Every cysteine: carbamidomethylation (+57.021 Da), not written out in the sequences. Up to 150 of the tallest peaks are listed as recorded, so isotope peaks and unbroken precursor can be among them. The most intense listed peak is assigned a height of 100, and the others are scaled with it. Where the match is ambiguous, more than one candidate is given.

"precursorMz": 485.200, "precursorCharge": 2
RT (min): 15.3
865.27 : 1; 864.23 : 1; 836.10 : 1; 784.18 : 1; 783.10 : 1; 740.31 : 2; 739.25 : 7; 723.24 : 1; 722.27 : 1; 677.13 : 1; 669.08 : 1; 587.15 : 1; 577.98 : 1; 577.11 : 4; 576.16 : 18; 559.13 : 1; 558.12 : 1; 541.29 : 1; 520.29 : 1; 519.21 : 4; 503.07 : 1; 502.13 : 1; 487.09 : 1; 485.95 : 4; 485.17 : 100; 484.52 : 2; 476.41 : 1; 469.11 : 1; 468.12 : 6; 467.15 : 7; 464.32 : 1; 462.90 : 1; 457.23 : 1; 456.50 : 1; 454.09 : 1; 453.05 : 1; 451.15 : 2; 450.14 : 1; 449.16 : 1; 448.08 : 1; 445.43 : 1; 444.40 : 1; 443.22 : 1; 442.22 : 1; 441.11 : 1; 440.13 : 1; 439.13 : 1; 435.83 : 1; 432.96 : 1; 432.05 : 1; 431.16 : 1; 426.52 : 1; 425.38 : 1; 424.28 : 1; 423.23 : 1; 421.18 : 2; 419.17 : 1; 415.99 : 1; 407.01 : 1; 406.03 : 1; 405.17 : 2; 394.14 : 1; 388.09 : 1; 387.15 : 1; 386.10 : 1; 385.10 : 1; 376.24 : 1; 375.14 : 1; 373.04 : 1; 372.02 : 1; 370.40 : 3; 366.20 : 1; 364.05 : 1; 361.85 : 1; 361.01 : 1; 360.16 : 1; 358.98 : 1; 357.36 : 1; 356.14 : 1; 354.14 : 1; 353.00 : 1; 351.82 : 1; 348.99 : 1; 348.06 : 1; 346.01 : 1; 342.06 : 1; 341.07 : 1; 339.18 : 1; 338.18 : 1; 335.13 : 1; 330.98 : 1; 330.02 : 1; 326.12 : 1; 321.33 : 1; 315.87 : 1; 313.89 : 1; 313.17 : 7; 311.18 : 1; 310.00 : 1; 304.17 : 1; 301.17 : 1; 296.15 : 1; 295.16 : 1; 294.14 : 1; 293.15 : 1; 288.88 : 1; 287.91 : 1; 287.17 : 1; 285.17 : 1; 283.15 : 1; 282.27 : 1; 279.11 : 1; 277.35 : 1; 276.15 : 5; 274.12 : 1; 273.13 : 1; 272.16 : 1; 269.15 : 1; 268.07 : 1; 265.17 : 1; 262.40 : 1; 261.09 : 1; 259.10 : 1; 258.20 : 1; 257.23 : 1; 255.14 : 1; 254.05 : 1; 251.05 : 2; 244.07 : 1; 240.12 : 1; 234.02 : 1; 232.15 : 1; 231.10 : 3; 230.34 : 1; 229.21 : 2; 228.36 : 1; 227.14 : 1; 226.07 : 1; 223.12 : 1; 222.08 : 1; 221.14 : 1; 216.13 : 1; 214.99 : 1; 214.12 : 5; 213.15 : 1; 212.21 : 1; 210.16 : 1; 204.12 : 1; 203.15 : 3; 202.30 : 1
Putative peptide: DDYGNETR - confident, 99%
Molecular formula: C38H56N12O18
Cleavages seen: 5 of 7
Protein: Bacillopeptidase F (bpr, P16397)
Order taken from the database: T7-R8
Ion assignments: 576.16 y5 | 739.25 y6 | 276.15 y2 | 577.11 y5 isotope | 519.21 y4 | 231.10 b2 | 370.40 y6 2+ | 203.15 a2 | 740.31 y6 isotope | 405.17 y3 | 451.15 b4 | 251.05 y4-H2O 2+ | 387.15 y3-H2O | 259.10 y2-NH3 | 520.29 y4 isotope | 722.27 y6-NH3 | 394.14 b3 | 406.03 y3 isotope | 388.09 y3-H2O isotope | 723.24 y6-NH3 isotope

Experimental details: The sample under study is from Bacillus subtilis subsp. subtilis NCIB 3610 = ATCC 6051 = DSM 10. Conditions of this sample: strain: NCIB 3610; material: pellicle biofilm cells; time: 28 h. Protease used: trypsin. Acquired with HCD fragmentation. Fragment masses are of low resolution, good to about 0.5 m/z.